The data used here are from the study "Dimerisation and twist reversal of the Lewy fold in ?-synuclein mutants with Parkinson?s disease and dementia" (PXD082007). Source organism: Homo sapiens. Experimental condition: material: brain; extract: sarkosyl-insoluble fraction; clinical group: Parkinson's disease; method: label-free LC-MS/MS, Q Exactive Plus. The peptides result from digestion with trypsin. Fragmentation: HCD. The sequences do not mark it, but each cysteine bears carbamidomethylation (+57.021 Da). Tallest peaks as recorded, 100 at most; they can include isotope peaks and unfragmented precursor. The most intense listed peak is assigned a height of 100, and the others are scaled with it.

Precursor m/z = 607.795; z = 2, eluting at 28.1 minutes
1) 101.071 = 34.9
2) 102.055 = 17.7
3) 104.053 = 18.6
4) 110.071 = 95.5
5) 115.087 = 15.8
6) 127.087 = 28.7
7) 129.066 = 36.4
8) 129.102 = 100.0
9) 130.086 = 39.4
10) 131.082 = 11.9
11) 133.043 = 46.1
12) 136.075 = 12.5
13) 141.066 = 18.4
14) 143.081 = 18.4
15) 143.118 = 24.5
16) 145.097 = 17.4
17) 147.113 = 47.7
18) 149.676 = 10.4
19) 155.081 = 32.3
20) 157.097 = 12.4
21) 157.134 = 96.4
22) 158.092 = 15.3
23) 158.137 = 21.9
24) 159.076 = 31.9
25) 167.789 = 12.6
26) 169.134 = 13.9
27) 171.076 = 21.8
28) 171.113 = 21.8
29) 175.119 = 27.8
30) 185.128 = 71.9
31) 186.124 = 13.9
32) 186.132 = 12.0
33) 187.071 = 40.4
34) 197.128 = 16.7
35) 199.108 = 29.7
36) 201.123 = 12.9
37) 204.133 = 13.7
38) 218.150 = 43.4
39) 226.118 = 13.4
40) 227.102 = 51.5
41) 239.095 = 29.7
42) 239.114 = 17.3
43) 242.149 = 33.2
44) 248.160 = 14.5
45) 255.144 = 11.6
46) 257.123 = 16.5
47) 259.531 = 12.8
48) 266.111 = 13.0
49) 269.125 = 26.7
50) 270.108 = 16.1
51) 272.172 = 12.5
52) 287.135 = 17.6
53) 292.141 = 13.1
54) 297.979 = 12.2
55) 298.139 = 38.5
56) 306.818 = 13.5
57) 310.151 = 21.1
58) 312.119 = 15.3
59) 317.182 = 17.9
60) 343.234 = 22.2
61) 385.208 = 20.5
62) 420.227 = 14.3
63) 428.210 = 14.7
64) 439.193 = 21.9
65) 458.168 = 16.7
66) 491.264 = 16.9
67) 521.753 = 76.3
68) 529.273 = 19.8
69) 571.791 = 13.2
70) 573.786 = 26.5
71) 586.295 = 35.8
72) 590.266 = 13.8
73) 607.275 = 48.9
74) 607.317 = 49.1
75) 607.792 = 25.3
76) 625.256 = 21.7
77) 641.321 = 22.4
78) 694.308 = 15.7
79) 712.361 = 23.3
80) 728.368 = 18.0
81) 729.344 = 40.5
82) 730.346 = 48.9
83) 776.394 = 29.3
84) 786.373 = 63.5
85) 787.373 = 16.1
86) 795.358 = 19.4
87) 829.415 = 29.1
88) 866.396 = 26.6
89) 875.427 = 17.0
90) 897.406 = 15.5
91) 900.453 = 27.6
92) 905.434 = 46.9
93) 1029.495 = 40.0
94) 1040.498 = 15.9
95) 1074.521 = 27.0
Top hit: ATHEDAVAAMAK [99%]
Modified residues: none
Intensity explained: 31%
Bond coverage: 9 of 11
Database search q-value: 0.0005
Protein match: Heterogeneous nuclear ribonucleoprotein H2 (HNRNPH2, P55795)
Location: 336-347
Observed mass: 1213.575 Da
Order taken from the database: A1-T2, D5-A6
Fragment matches: 102.055 is imm. E | 104.053 is imm. M | 110.071 is imm. H | 129.102 is y1-H2O | 130.086 is y1-NH3 | 145.097 is a2 | 147.113 is y1 | 155.081 is b2-H2O | 201.123 is y2-NH3 | 218.150 is y2 | 242.149 is internal AVA | 292.141 is b3-H2O | 310.151 is b3 | 420.227 is y4 | 439.193 is b4 | 491.264 is y5 | 521.753 is y10++ | 607.792 is precursor++ | 625.256 is b6 | 776.394 is y8 | 795.358 is b8 | 866.396 is b9 | 905.434 is y9